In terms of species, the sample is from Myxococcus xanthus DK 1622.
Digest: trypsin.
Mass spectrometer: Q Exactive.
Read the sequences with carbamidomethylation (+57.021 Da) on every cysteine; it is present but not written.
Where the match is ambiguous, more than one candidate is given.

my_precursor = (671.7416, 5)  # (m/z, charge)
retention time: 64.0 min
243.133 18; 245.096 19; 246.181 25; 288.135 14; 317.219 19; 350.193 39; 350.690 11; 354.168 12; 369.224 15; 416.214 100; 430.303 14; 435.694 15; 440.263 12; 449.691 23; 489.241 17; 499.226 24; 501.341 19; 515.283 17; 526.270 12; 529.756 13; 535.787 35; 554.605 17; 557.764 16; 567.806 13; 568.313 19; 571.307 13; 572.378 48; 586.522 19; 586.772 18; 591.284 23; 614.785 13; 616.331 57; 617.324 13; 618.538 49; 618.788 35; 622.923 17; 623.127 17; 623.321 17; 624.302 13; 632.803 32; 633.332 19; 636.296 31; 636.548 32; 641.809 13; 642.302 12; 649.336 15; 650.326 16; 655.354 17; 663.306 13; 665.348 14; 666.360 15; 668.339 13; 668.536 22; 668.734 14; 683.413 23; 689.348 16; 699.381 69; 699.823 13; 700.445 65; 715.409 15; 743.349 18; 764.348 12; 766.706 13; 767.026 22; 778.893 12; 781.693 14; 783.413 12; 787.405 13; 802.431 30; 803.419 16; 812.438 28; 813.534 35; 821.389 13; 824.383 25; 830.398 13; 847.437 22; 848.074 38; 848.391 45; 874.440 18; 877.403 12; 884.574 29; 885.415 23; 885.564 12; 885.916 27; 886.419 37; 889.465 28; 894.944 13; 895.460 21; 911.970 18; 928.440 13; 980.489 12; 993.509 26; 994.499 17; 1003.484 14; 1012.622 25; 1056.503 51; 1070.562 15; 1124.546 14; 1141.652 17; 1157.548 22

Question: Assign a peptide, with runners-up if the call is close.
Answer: M[Oxidation]PHNHQHVLATLHEADASHAEQAIQAALAVK (confidence 99%)

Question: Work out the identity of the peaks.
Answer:
245.096: b2
246.181: y2
317.219: y3
430.303: y4
449.691: b7^2
499.226: b8^2
501.341: y5
554.605: b14^3
572.378: y6
591.284: b10^2
622.923: y29^5
623.127: y29^5 M+1
632.803: b11-18^2
641.809: b11^2
668.339: prec-17^5
668.536: prec-17^5 M+1
668.734: prec-17^5 M+2
683.413: y7-17
689.348: b12-18^2
781.693: b21^3
803.419: y16-17^2
824.383: b22^3
911.970: y18^2
928.440: b25^3
1012.622: y10
1141.652: y11
Likely also present: WTGDTSGIFTMK (2+, m/z 672.32): b2 288.135, y4 526.270, y7 783.413, y10 1056.503, y11 1157.548